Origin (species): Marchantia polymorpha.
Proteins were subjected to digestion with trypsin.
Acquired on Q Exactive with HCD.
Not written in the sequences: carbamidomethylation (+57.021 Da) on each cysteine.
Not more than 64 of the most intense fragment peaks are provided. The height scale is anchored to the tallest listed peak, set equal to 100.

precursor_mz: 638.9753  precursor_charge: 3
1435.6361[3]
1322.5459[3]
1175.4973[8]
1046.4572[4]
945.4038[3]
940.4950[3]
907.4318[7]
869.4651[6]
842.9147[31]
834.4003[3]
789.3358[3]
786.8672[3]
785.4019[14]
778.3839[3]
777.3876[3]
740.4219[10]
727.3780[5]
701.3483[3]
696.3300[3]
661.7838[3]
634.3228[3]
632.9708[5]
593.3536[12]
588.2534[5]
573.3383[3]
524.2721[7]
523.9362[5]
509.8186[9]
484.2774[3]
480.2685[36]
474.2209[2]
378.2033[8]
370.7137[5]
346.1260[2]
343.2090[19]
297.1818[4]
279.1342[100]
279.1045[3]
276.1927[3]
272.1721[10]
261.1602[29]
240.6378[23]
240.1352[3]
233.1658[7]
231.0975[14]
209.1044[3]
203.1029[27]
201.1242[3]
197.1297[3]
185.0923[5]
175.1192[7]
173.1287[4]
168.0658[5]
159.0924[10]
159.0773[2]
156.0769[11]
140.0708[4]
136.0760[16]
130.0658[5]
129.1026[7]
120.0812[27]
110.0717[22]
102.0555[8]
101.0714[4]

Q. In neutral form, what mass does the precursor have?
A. Neutral mass = 3 × (m/z − 1.00728) = 1913.904 Da.

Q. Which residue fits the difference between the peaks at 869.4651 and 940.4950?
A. For a gap of 71.0299, the match is alanine (A), with residue mass 71.0371.

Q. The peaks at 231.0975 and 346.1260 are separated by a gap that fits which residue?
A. A residue mass of 115.0269, that of aspartate (D), matches the observed gap of 115.0285.

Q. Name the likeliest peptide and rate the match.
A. TEDGTREWAEFLHAPR
Confidence: 0.99

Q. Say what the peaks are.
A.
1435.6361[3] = ?
1322.5459[3] = ?
1175.4973[8] = b10
1046.4572[4] = b9
945.4038[3] = ?
940.4950[3] = y8
907.4318[7] = y15²⁺
869.4651[6] = y7
842.9147[31] = y14²⁺
834.4003[3] = y14-NH3²⁺
789.3358[3] = b7
786.8672[3] = b13²⁺
785.4019[14] = y13²⁺
778.3839[3] = ?
777.3876[3] = ?
740.4219[10] = y6
727.3780[5] = ?
701.3483[3] = ?
696.3300[3] = ?
661.7838[3] = b11²⁺
634.3228[3] = ?
632.9708[5] = parent-H2O³⁺
593.3536[12] = y5
588.2534[5] = b10²⁺
573.3383[3] = ?
524.2721[7] = y13³⁺ 13C
523.9362[5] = y13³⁺
509.8186[9] = ?
484.2774[3] = ?
480.2685[36] = y4
474.2209[2] = ?
378.2033[8] = ?
370.7137[5] = y6²⁺
346.1260[2] = b3
343.2090[19] = y3
297.1818[4] = y5²⁺
279.1342[100] = ?
279.1045[3] = ?
276.1927[3] = ?
272.1721[10] = y2
261.1602[29] = int(FL)
240.6378[23] = y4²⁺
240.1352[3] = ?
233.1658[7] = int(FL-CO)
231.0975[14] = b2
209.1044[3] = int(HA)
203.1029[27] = a2
201.1242[3] = ?
197.1297[3] = ?
185.0923[5] = ?
175.1192[7] = y1
173.1287[4] = ?
168.0658[5] = ?
159.0924[10] = immonium W
159.0773[2] = int(GT)
156.0769[11] = ?
140.0708[4] = ?
136.0760[16] = ?
130.0658[5] = ?
129.1026[7] = ?
120.0812[27] = immonium F
110.0717[22] = immonium H
102.0555[8] = immonium E
101.0714[4] = ?